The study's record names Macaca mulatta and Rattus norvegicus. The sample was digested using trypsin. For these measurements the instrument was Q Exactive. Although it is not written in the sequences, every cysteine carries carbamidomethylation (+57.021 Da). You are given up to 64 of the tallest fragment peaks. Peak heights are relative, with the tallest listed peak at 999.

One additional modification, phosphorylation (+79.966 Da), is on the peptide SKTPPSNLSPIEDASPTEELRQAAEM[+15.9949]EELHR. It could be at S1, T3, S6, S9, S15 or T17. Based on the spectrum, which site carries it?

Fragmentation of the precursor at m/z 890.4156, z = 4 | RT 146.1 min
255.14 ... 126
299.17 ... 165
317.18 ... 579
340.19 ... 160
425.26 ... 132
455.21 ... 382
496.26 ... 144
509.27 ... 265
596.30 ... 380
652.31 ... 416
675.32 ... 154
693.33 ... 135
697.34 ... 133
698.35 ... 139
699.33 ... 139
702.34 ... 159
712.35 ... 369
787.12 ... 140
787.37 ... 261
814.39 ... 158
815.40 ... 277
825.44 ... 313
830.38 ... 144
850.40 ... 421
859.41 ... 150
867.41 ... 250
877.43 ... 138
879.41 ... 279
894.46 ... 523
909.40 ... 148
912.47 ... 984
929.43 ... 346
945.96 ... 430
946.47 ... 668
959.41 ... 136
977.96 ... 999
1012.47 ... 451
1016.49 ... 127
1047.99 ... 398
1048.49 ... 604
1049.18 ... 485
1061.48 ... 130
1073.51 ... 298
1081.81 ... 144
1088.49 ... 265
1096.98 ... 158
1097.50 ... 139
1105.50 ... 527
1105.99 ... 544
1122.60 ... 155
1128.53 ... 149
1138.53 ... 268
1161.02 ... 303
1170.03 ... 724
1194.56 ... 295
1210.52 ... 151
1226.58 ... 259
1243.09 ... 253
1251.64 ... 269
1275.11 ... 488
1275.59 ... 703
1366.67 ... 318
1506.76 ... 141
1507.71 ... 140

Checked against y16+++ at 652.31, y15++ at 929.43 and y16++ at 977.96: S15 fits, no fit for T17. The site that agrees with b9 at 912.47, y18++ at 1096.98 and b13 at 1366.67 is S15 and not S9. S15 accounts for b7 at 712.35, b9 at 912.47 and b13 at 1366.67, which S6 cannot do. site: S15 | peptide: SKTPPSNLSPIEDAS[+79.9663]PTEELRQAAEM[+15.9949]EELHR.

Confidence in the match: confident
Peak assignments:
y16++ 977.96
b9 912.47
y20-H3PO4++ 1170.03
y18-H3PO4++ isotope 1048.49
b3 317.18
y19-H3PO4++ 1105.50
b9-H2O 894.46
y22-H3PO4++ 1275.11
y17-H3PO4++ 1012.47
y16-CH4SO++ 945.96
y16+++ 652.31
y18-H3PO4++ 1047.99
int. PIED 455.21
int. PPSNLS 596.30
b7 712.35
y15++ 929.43
b13 1366.67
b8 825.44
b12 1251.64
y21-H3PO4++ 1226.58
b24+++ 867.41
b3-H2O 299.17
int. PIE 340.19
y13++ 814.39
y18++ 1096.98
b11 1122.60
b13-NH3++ 675.32
b10-H2O++ 496.26
y6 830.38
y7 959.41
y11++ 693.33
y3 425.26
y17++ 1061.48